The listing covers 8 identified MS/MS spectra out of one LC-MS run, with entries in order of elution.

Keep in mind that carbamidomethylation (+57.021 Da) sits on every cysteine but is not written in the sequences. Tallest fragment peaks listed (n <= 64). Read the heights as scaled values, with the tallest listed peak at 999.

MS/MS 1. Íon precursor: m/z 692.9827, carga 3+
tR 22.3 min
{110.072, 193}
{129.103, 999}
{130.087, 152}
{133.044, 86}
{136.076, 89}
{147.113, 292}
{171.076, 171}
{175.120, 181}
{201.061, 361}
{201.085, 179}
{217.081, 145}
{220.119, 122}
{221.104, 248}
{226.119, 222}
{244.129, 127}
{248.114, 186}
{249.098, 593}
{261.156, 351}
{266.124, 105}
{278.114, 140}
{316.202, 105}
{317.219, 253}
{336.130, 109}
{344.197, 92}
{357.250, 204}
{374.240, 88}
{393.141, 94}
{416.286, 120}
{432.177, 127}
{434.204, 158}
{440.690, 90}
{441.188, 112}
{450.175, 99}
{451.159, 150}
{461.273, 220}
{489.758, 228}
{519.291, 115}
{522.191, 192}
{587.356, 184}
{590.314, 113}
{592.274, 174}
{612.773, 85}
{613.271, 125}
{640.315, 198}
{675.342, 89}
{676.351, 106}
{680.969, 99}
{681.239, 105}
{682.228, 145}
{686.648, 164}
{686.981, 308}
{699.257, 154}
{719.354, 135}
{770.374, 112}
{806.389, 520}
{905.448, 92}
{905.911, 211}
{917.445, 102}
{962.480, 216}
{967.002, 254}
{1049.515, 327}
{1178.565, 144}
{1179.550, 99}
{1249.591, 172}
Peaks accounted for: y1 +K (147.113) | y2 +N (261.156) | y3 +L (374.240) | y4 +S (461.273) | y5 +E (590.314) | y6 +E (719.354) | y7 +S (806.389) | y8 +V (905.448) | y9 +G (962.480) | y10 +S (1049.515) | y11 +E (1178.565) | y12 +A (1249.591) | y17 2+ (905.911) | b2 +QH (266.124) | b6 (699.257) | y1-H2O (129.103) | y1-NH3 (130.087) | y2-NH3 (244.129) | b2-H2O (248.114) | b2-NH3 (249.098) | b3-NH3 (336.130) | b4-H2O (450.175) | b4-NH3 (451.159) | b5-NH3 (522.191) | b6-H2O (681.239) | b6-NH3 (682.228) | b8-H2O 2+ (440.690) | b8-NH3 2+ (441.188) | precursor-H2O 3+ (686.648) | precursor-NH3 3+ (686.981) | int(ES) (217.081) | imm(H) (110.072) | imm(C(cam)) (133.044)
Peptide: QHSDACKAESGVSEESLNK selected as M+1
Probability: 99%
Matched intensity: 59%
Backbone bonds with an ion: 14 of 18

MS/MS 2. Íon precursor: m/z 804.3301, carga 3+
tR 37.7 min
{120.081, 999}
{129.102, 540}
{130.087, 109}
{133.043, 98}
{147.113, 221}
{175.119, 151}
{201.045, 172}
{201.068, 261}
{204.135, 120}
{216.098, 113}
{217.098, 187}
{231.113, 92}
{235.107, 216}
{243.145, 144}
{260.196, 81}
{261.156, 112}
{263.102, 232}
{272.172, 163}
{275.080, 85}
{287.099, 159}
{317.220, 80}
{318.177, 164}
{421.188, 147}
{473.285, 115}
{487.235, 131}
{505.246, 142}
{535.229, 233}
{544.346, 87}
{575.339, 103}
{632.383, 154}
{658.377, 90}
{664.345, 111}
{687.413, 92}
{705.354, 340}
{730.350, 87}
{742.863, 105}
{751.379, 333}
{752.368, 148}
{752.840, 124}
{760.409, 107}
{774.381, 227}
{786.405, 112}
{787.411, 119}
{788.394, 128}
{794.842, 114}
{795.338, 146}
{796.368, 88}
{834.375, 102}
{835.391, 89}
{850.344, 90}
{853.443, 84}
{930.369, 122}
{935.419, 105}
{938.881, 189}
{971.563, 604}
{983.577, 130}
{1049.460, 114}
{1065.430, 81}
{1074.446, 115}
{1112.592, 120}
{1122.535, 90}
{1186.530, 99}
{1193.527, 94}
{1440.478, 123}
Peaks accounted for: y1 +K (147.113) | y2 +N (261.156) | y3 +C (421.188) | y4 +N (535.229) | y7 +EGI (834.375) | y8 +T (935.419) | y9 +N (1049.460) | y10 +H (1186.530) | y13 2+ +NCQ (794.842) | y15 2+ +CQ (938.881) | b2 +FD (263.102) | y1-H2O (129.102) | y1-NH3 (130.087) | y2-H2O (243.145) | y14-NH3 2+ (850.344) | y15-NH3 2+ (930.369) | y19-NH3 2+ (1065.430) | a2 (235.107) | int(DGGG) (287.099) | imm(F) (120.081) | imm(C(cam)) (133.043) | y13 2+ 13C (795.338)
Peptide: FDGGGVCQNCQHNTEGINCNK selected as M+2
Probability: 95%
Matched intensity: 42%
Backbone bonds with an ion: 11 of 20
Organism: Tenebrio molitor

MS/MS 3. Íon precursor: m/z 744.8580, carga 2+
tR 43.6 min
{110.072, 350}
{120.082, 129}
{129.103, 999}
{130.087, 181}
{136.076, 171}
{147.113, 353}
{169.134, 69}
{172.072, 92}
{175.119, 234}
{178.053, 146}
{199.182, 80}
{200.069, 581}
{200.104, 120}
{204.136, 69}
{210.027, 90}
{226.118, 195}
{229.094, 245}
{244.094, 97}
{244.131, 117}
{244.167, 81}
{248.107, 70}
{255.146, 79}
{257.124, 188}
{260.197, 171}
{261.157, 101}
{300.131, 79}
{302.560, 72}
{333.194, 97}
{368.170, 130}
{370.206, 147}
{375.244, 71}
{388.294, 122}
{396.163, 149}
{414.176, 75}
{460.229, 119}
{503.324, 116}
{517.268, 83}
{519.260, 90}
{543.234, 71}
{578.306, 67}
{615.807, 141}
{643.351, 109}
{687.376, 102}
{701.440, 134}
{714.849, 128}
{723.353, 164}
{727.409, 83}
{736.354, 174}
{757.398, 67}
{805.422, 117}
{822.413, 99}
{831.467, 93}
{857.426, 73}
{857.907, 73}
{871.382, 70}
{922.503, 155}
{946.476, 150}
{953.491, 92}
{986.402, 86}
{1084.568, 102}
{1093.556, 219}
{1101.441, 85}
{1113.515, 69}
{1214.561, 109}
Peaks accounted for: y1 +K (147.113) | y2 +I (260.197) | y3 +K (388.294) | y4 +D (503.324) | y7 +NVD (831.467) | y8 +D (946.476) | y9 +F (1093.556) | y10 2+ +H (615.807) | b3 +[Carbamyl]-TNH (396.163) | b4 +F (543.234) | b7 +DNV (871.382) | b8 +D (986.402) | b9 +D (1101.441) | y1-H2O (129.103) | y1-NH3 (130.087) | a3 (368.170) | precursor-NH3 2+ (736.354) | imm(H) (110.072) | imm(F) (120.082)
Peptide: [Carbamyl]-TNHFDNVDDKIK
Probability: 85%
Precursor mass error: +0.7 ppm
Matched intensity: 41%
Backbone bonds with an ion: 9 of 11

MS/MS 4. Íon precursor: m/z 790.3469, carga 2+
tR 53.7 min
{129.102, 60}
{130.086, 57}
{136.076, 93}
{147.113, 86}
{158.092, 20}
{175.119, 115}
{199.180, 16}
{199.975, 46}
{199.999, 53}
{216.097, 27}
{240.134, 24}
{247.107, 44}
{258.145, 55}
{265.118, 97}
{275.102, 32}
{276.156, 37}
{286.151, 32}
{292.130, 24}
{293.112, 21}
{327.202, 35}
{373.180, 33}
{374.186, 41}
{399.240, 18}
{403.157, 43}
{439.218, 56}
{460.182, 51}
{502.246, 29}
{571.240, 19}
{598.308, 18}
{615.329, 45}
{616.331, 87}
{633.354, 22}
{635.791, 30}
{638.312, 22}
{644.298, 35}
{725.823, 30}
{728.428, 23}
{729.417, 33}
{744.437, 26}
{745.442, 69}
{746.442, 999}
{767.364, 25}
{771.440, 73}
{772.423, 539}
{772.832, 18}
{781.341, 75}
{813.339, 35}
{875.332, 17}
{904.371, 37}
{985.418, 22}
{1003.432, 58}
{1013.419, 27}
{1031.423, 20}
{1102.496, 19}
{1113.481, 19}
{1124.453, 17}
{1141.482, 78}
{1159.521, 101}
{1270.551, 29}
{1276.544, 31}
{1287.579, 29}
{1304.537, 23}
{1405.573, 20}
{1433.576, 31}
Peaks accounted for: y1 +K (147.113) | y2 +E (276.156) | y3 +Y (439.218) | y5 +AQ (638.312) | y6 +E (767.364) | y7 +D[Cation:Na] (904.371) | y8 +V (1003.432) | y9 +V (1102.496) | y10 +G (1159.521) | y11 +Q (1287.579) | y11 2+ (644.298) | y12 2+ +Y (725.823) | b2 +EY (293.112) | b7 (813.339) | b9 +EA (1013.419) | b10 +Q (1141.482) | b11 +Y (1304.537) | b12 +E (1433.576) | y1-H2O (129.102) | y1-NH3 (130.086) | y2-H2O (258.145) | y8-H2O (985.418) | y11-NH3 (1270.551) | b2-H2O (275.102) | b3-H2O (403.157) | b4-H2O (460.182) | b10-NH3 (1124.453) | a2 (265.118) | a10 (1113.481) | a11 (1276.544) | precursor-H2O 2+ (781.341) | imm(Y) (136.076)
Peptide: EYQGVVDEAQYEK, carrying a sodium ion in place of a proton (+21.982 Da) at an undetermined site
Probability: 90%

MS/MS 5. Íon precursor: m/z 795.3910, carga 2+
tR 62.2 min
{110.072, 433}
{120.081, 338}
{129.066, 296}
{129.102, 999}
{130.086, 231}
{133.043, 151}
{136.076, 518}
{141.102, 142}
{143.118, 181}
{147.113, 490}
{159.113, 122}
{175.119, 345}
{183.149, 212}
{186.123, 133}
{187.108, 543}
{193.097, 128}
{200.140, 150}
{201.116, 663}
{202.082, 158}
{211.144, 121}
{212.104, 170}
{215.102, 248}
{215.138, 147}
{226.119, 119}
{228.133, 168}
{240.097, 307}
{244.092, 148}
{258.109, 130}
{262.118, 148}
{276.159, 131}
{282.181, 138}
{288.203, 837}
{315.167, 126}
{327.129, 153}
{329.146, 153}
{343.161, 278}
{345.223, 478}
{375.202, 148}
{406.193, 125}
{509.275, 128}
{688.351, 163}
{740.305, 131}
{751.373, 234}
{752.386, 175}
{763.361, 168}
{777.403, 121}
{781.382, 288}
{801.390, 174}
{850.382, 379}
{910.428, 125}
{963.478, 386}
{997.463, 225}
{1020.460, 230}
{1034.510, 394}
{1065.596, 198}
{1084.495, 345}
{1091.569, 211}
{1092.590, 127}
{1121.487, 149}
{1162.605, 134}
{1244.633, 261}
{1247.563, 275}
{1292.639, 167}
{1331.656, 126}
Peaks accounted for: y1 +K (147.113) | y2 +E (276.159) | y7 (763.361) | y8 +S (850.382) | y9 +L (963.478) | y10 +A (1034.510) | y12 +PI (1244.633) | y13 +S (1331.656) | b2 +EQ (258.109) | y1-H2O (129.102) | y1-NH3 (130.086) | b2-H2O (240.097) | b3-H2O (327.129)
Peptide: EQSPIALSESAAEEK selected as M+1
Probability: 99%
Matched intensity: 26%
Backbone bonds with an ion: 8 of 14
Organism: Tenebrio molitor

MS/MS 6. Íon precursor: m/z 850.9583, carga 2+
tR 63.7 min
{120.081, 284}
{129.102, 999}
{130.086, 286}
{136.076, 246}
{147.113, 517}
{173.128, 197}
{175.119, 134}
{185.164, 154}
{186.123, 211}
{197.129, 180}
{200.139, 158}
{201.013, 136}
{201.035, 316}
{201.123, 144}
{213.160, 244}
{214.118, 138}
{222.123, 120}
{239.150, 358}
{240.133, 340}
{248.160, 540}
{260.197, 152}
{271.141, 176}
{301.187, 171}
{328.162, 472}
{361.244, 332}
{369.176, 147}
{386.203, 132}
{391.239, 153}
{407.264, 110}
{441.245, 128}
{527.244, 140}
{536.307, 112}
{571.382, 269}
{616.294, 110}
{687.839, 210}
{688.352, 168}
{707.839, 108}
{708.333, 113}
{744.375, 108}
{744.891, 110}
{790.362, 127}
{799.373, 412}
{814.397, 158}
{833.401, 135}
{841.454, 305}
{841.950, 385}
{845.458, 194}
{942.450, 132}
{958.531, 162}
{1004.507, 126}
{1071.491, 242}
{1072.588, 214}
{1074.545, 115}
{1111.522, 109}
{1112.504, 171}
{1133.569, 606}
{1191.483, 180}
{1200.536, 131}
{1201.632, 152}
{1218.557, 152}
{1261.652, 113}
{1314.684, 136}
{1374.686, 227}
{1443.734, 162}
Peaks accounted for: y1 +K (147.113) | y2 +T (248.160) | y3 +I (361.244) | y5 +PI (571.382) | y7 +CN (845.458) | y8 +L (958.531) | y9 +N (1072.588) | y10 +E (1201.632) | y11 +L (1314.684) | y12 +E (1443.734) | b3 +QKE (386.203) | y1-H2O (129.102) | y1-NH3 (130.086) | b2-H2O (239.150) | b2-NH3 (240.133) | b3-NH3 (369.176) | b9-H2O (1111.522) | b9-NH3 (1112.504) | precursor-H2O 2+ (841.454) | precursor-NH3 2+ (841.950)
Peptide: QKELENLCNPIITK selected as M+1
Probability: 99%
Matched intensity: 42%
Backbone bonds with an ion: 10 of 13
Organism: Tenebrio molitor

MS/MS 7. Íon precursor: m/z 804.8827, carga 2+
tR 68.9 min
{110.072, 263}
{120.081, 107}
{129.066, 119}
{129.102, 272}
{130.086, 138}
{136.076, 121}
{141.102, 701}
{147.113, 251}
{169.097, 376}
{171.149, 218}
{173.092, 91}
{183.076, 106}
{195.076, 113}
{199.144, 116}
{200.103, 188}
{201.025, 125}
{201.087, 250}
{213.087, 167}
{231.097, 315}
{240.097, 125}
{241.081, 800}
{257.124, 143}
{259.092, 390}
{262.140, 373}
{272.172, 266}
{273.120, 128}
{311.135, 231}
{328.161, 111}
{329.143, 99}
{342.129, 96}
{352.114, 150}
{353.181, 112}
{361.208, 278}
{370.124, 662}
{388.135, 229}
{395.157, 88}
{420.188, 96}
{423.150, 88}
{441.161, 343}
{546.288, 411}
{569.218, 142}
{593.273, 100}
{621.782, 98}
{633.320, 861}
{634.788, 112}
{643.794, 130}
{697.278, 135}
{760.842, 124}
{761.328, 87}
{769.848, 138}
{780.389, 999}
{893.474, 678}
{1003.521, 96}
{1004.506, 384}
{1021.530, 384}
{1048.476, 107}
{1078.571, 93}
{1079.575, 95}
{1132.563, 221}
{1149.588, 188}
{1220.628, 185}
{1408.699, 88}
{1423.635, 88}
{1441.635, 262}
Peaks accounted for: y1 +K (147.113) | y2 +D (262.140) | y3 +V (361.208) | y5 +GQ (546.288) | y6 +S (633.320) | y7 +F (780.389) | y8 +L (893.474) | y9 +Q (1021.530) | y10 +Q (1149.588) | y11 +A (1220.628) | b2 +EE (259.092) | b3 +E (388.135) | y1-H2O (129.102) | y1-NH3 (130.086) | y9-H2O (1003.521) | y9-NH3 (1004.506) | y10-NH3 (1132.563) | b2-H2O (241.081) | b3-H2O (370.124) | b4-H2O (441.161) | b5-H2O (569.218) | b6-H2O (697.278) | a2 (231.097) | int(EA-CO) (173.092) | int(EA-H2O) (183.076) | int(AQ) (200.103) | int(EA) (201.087) | int(QQ) (257.124) | int(SGQ) (273.120) | int(EAQ-H2O) (311.135) | int(AQQ) (328.161) | int(EAQ) (329.143) | int(FSGQ) (420.188) | imm(F) (120.081)
Peptide: EEEAQQLFSGQVDK selected as M+1
Probability: 99%
Matched intensity: 68%
Backbone bonds with an ion: 11 of 13
Organism: Tenebrio molitor

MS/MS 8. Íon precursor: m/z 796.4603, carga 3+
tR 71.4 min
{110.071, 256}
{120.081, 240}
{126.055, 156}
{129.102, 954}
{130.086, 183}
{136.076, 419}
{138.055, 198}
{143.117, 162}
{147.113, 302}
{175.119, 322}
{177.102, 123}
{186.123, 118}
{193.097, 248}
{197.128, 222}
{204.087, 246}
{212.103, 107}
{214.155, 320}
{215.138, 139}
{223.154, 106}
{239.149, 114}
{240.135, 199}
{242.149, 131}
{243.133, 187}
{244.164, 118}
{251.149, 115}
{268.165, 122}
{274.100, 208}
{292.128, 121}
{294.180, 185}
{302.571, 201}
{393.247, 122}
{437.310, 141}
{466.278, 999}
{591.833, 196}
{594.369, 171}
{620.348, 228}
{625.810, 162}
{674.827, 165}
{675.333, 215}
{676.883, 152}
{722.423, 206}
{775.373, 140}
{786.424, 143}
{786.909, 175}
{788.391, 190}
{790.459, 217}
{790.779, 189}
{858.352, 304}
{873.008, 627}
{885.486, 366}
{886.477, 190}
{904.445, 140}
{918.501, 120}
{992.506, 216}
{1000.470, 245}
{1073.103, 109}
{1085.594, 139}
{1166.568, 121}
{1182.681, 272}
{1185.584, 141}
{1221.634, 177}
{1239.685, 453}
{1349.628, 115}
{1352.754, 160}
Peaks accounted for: y1 +R (175.119) | y4 +PPP (466.278) | y5 +K (594.369) | y6 +Q (722.423) | y7 +Y (885.486) | y9 +SI (1085.594) | y10 +P (1182.681) | y10 2+ (591.833) | y11 +G (1239.685) | y11 2+ (620.348) | y12 +L (1352.754) | y12 2+ (676.883) | y16 2+ (873.008) | y20 2+ (1073.103) | b2 +QL (242.149) | b9-NH3 (918.501) | a2 (214.155) | precursor-NH3 3+ (790.459) | int(LGP) (268.165) | int(PPV) (294.180) | int(PPVV) (393.247) | imm(Y) (136.076)
Peptide: QLGSQKPPVVLGPSIYQKPPPR selected as M+1
Probability: 98%
Matched intensity: 42%
Backbone bonds with an ion: 11 of 21
Organism: Tenebrio molitor

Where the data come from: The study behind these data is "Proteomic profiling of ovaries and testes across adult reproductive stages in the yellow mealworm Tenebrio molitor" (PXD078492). organism=Tenebrio molitor. The study profiles the proteomes of adult yellow mealworm gonads to follow reproductive ageing. Ovaries and testes were taken from one eclosion cohort at 1, 20 and 50 days after eclosion: newly emerged adults, peak oviposition and post-peak. Gonad proteins digested to peptides; EASY-nLC 1200 with C18 trap and 15 cm analytical column, 120-min gradient, Q Exactive HF, data-dependent acquisition. Recorded for this sample: material: ovary; time: 1 days post-eclosion. Digestion: trypsin. Setup: Q Exactive HF, HCD.